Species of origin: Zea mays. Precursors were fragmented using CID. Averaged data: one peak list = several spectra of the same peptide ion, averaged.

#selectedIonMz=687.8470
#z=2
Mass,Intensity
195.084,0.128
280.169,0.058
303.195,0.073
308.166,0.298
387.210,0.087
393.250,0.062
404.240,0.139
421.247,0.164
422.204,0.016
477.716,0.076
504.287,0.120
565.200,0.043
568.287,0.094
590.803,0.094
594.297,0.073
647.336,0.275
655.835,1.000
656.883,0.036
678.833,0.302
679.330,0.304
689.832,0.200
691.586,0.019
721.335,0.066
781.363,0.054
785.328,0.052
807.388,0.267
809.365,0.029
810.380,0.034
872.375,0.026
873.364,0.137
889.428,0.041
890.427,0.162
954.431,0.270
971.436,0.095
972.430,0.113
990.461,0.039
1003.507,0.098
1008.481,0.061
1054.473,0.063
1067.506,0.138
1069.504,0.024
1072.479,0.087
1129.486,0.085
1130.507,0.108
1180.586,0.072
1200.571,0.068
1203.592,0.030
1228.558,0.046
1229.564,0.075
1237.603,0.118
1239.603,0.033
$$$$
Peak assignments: y3 303.195, y4 404.240, y8 807.388, y9 954.431, y9^2 477.716, y10 1067.506, y11 1180.586, y11^2 590.803, y12 1237.603, b2 195.084, b3 308.166, b4 421.247, b5 568.287, b7 785.328, b8 872.375, b9 971.436, b10 1072.479, b11 1129.486, b12 1228.558, y4-NH3 387.210, y9-CH4SO 890.427, y10-CH4SO 1003.507, b5-CH4SO 504.287, b7-CH4SO 721.335, b10-CH4SO 1008.481, b10-H2O 1054.473, a3 280.169, a4 393.250, a12 1200.571, parent-CH4SO^2 655.835, parent-H2O^2 678.833, parent-NH3^2 679.330, b9 13C 972.430, b11 13C 1130.507
Putative peptide: HGLIM(+15.99)GC(+57.02)SVTGVK 99%
PTMs: oxidation on M5 and carbamidomethylation on C7
Elemental formula: C57H99N17O18S2
Theoretical neutral mass: 1373.6795 Da
Backbone bonds with an ion: 11 of 12